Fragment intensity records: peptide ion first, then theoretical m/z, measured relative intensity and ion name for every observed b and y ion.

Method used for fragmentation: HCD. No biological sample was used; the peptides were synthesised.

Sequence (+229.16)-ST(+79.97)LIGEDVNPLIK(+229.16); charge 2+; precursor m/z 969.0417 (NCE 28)
-----
picco 317.2022: 16 (b1+)
picco 376.2757: 100 (y1+)
picco 489.3598: 36 (y2+)
picco 498.2162: 49 (b2+)
picco 514.3211: 7 (y7++)
picco 611.3003: 18 (b3+)
picco 699.4966: 64 (y4+)
picco 724.3844: 79 (b4+)
picco 813.5396: 28 (y5+)
picco 910.4484: 18 (b6+)
picco 912.6080: 47 (y6+)
picco 1025.4753: 42 (b7+)
picco 1027.6349: 20 (y7+)
picco 1124.5438: 16 (b8+)
picco 1156.6775: 12 (y8+)
picco 1213.6990: 77 (y9+)
picco 1238.5867: 27 (b9+)
picco 1326.7831: 35 (y10+)
picco 1439.8671: 49 (y11+)
picco 1561.8076: 16 (b12+)
-----

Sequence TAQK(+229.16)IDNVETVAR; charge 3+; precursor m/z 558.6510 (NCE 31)
-----
picco 173.0921: 41 (b2+)
picco 175.1190: 33 (y1+)
picco 246.1561: 9 (y2+)
picco 301.1506: 11 (b3+)
picco 329.7079: 63 (b4++)
picco 345.2245: 8 (y3+)
picco 386.2499: 11 (b5++)
picco 443.7634: 8 (b6++)
picco 446.2722: 42 (y4+)
picco 452.2302: 4 (y8++)
picco 500.7849: 6 (b7++)
picco 550.3191: 13 (b8++)
picco 575.3148: 100 (y5+)
picco 658.4086: 22 (b4+)
picco 674.3832: 35 (y6+)
picco 687.4011: 58 (y10++)
picco 751.4304: 45 (y11++)
picco 786.9490: 6 (y12++)
picco 788.4261: 57 (y7+)
picco 903.4531: 72 (y8+)
picco 1000.5625: 3 (b7+)
picco 1016.5371: 23 (y9+)
-----

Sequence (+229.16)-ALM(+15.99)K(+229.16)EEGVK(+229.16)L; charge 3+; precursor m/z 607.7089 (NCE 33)
-----
picco 301.2073: 54 (b1+)
picco 414.2914: 31 (b2+)
picco 459.7960: 20 (b4++)
picco 489.3598: 46 (y2+)
picco 524.3173: 49 (b5++)
picco 561.3268: 11 (b3+)
picco 588.4282: 11 (y3+)
picco 588.8386: 97 (b6++)
picco 617.3493: 26 (b7++)
picco 630.9000: 46 (y7++)
picco 645.4497: 100 (y4+)
picco 666.8835: 31 (b8++)
picco 704.4177: 23 (y8++)
picco 760.9598: 29 (y9++)
picco 774.4922: 34 (y5+)
picco 903.5349: 14 (y6+)
-----